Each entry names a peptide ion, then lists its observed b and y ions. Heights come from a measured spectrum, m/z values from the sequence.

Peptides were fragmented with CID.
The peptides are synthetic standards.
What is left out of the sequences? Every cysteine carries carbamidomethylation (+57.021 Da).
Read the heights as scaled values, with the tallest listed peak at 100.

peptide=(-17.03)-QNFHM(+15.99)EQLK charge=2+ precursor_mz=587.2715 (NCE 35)
226.082 4.0 (b2) | 259.153 3.0 (y4²⁺) |
260.197 24.0 (y2) | 329.126 2.0 (b5²⁺) |
373.151 6.0 (b3) | 388.255 25.0 (y3) |
393.647 10.0 (b6²⁺) | 401.200 54.0 (y6²⁺) |
457.677 19.0 (b7²⁺) | 474.734 36.0 (y7²⁺) |
510.210 84.0 (b4) | 514.219 8.0 (b8²⁺) |
517.298 39.0 (y4) | 531.755 16.0 (y8²⁺) |
657.245 32.0 (b5) | 664.333 90.0 (y5) |
786.288 44.0 (b6) | 801.392 25.0 (y6) |
914.346 81.0 (b7) | 948.461 1.0 (y7) |
1027.430 100.0 (b8)

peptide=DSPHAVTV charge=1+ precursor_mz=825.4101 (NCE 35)
437.178 8.0 (b4) | 508.215 43.0 (b5) |
526.298 5.0 (y5) | 607.283 100.0 (b6) |
623.351 28.0 (y6) | 708.331 33.0 (b7) |
710.383 9.0 (y7)

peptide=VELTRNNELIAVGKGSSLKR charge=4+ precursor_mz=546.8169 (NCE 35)
229.118 5.0 (b2) | 372.568 2.0 (y11³⁺) |
416.754 3.0 (y8²⁺) | 466.288 4.0 (y9²⁺) |
478.743 4.0 (b8²⁺) | 501.806 13.0 (y10²⁺) |
503.330 1.0 (y4) | 535.285 2.0 (b9²⁺) |
558.348 16.0 (y11²⁺) | 581.339 2.0 (y16³⁺) |
591.828 2.0 (b10²⁺) | 614.890 10.0 (y12²⁺) |
647.383 10.0 (y6) | 652.716 100.0 (y18³⁺) |
679.412 2.0 (y13²⁺) | 695.731 6.0 (y19³⁺) |
956.480 1.0 (b8) | 1069.564 1.0 (b9)

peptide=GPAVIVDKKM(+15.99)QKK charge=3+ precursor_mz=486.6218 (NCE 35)
147.113 1.0 (y1) | 155.081 6.0 (b2) |
226.119 13.0 (b3) | 275.208 1.0 (y2) |
325.187 11.0 (b4) | 339.702 2.0 (y5²⁺) |
403.749 21.0 (y6²⁺) | 438.271 9.0 (b5) |
454.782 11.0 (b9²⁺) | 461.263 11.0 (y7²⁺) |
510.797 27.0 (y8²⁺) | 537.340 2.0 (b6) |
550.302 3.0 (y4) | 567.339 64.0 (y9²⁺) |
592.329 2.0 (b11²⁺) | 616.873 36.0 (y10²⁺) |
652.366 100.0 (b7) | 656.376 21.0 (b12²⁺) |
678.397 2.0 (y5) | 700.918 1.0 (y12²⁺) |
806.492 1.0 (y6)